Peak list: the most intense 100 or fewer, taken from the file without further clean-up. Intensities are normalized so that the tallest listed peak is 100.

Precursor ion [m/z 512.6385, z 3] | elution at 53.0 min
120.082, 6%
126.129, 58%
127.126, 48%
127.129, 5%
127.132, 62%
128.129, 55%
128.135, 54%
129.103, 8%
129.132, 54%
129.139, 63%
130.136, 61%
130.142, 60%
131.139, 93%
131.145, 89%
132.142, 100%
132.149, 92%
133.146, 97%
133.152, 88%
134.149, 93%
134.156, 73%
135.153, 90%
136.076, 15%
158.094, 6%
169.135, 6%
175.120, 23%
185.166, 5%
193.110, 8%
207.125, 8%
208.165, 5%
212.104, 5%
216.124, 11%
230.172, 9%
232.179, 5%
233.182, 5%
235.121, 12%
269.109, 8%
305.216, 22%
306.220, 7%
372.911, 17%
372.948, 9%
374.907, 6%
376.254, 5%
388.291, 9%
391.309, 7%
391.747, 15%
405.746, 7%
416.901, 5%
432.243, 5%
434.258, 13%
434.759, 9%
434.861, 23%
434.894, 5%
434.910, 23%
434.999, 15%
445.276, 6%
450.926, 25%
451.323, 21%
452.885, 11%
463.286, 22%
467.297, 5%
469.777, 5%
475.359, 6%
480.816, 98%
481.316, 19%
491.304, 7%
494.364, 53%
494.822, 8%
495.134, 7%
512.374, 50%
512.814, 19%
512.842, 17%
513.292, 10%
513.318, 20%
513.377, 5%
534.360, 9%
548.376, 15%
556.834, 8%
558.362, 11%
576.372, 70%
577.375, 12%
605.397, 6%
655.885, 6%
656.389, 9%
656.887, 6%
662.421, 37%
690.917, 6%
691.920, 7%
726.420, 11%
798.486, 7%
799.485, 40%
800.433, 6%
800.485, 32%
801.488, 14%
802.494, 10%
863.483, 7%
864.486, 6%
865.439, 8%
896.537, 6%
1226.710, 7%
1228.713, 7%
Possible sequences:
1. [TMTpro]-ASLPHGAM[Oxidation]K[TMTpro] (prob. 99%)
Modifications: a TMTpro tag on the N-terminus, oxidation on M8 and a TMTpro tag on K9; Molecular formula: C55[13C]14H116N14[15N]4O18S; Matched intensity: 71%; From protein: Hyccin (Hycc1, Q6P9N1); Protein positions: 284-292; Taxon: Mus musculus; Order not fixed by the main ion series: none
Peaks accounted for: 451.323 y1 | 726.420 y4 | 863.483 y5 | 432.243 y5 2+ | 376.254 b1 | 463.286 b2 | 576.372 b3 | 405.746 b5 2+ | 434.258 b6 2+ | 469.777 b7 2+ | 534.360 y2-CH4SO | 605.397 y3-CH4SO | 662.421 y4-CH4SO | 799.485 y5-CH4SO | 896.537 y6-CH4SO | 445.276 b2-H2O | 558.362 b3-H2O | 548.376 a3 | 491.304 prec-CH4SO 3+ | 305.216 intact tag | 126.129 reporter ion | 127.126 reporter ion | 127.129 reporter ion | 127.132 reporter ion | 128.129 reporter ion | 128.135 reporter ion | 129.132 reporter ion | 129.139 reporter ion | 130.136 reporter ion | 130.142 reporter ion | 131.139 reporter ion | 131.145 reporter ion | 132.142 reporter ion | 132.149 reporter ion | 133.146 reporter ion | 133.152 reporter ion | 134.149 reporter ion | 134.156 reporter ion | 135.153 reporter ion | 306.220 intact tag isotope | 434.759 b6 2+ isotope | 577.375 b3 isotope | 800.485 y5-CH4SO isotope | 801.488 y5-CH4SO 2nd isotope | 802.494 y5-CH4SO 3rd isotope | 864.486 y5 isotope

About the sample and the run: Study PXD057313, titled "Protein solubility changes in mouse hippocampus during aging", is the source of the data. The sample is from Mus musculus. Conditions of this sample: run type: fraction series; material: hippocampus; fraction: 1. Proteins were cut into peptides with trypsin. Mass spectrometer Orbitrap Exploris 480, fragmentation HCD.